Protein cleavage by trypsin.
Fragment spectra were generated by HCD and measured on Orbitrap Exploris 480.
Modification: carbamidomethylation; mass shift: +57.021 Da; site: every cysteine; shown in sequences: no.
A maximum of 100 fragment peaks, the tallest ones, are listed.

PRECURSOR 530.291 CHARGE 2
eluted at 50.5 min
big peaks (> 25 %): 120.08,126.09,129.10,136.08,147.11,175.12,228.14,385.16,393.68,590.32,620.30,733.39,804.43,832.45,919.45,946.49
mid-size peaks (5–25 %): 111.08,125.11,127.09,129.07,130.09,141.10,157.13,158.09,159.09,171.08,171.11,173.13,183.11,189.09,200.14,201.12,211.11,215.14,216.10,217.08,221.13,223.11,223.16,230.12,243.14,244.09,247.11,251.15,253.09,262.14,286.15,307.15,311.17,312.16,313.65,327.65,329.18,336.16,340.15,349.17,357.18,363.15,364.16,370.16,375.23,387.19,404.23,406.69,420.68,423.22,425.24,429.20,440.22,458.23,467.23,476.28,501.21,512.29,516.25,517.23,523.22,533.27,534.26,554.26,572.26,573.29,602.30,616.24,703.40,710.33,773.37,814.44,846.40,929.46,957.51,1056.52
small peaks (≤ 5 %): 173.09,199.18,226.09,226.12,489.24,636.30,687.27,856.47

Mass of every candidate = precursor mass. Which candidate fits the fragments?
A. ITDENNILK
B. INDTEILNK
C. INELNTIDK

Best fit: C
Matches (b and y ions) = 4 for A, 4 for B and 10 for C.

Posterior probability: 99%
Peak annotations: 129.10 = y1-H2O, 946.49 = y8, 147.11 = y1, 590.32 = y5, 832.45 = y7, 228.14 = b2, 130.09 = y1-NH3, 703.40 = y6, 262.14 = y2, 357.18 = b3, 476.28 = y4, 211.11 = b2-NH3, 929.46 = y8-NH3, 375.23 = y3, 200.14 = a2, 329.18 = a3, 340.15 = b3-NH3, 814.44 = y7-H2O, 573.29 = y5-NH3, 458.23 = int(ELNT)